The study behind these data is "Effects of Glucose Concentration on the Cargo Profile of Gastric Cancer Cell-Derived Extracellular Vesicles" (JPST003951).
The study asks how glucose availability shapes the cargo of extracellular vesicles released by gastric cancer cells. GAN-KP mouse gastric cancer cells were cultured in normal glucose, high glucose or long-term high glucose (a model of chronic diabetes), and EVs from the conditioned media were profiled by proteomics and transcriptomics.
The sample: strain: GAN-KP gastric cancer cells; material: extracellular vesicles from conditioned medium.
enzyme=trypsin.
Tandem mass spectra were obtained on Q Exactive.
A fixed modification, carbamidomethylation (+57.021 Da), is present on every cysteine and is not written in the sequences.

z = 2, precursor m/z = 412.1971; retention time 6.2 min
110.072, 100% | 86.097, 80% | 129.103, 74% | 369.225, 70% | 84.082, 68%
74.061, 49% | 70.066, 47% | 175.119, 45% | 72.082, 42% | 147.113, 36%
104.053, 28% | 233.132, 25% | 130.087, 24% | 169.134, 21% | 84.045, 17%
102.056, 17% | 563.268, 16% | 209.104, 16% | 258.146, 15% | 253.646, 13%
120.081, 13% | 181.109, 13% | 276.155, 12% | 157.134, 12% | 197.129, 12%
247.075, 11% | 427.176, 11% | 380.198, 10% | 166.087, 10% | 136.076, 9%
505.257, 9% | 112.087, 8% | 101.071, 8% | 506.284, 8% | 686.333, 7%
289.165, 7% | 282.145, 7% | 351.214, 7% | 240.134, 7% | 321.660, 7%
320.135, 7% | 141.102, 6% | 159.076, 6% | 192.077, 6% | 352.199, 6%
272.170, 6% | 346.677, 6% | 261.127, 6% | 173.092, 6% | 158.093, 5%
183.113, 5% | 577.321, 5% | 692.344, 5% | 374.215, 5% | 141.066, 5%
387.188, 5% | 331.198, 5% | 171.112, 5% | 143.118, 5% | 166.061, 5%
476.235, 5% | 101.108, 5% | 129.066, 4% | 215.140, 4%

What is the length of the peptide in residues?
7 residues long.

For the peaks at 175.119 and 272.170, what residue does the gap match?
The observed gap, 97.051, agrees with the residue mass of proline (P), 97.053.

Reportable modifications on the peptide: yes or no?
Modifications to report: none.

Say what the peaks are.
70.066: immonium P; 104.053: immonium M; 110.072: immonium H; 112.087: immonium R-NH3; 158.093: y1-NH3; 175.119: y1; 247.075: b2; 253.646: y4++; 272.170: y2; 289.165: y5++; 346.677: y6++; 351.214: y3-H2O; 352.199: y3-NH3; 369.225: y3; 506.284: y4; 577.321: y5; 692.344: y6

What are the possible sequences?
MDAHPPR
P(correct): 99%

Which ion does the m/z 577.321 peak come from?
At m/z 577.321: y5, corresponding to the last 5 residues (AHPPR), charge 1+.

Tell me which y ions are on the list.
y1, y2, y3, y4, y5 and y6.

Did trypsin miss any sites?
Zero.

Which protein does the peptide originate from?
Gelsolin (Gsn, P13020), residues 660 to 666; number of other genes with the same peptide: 1.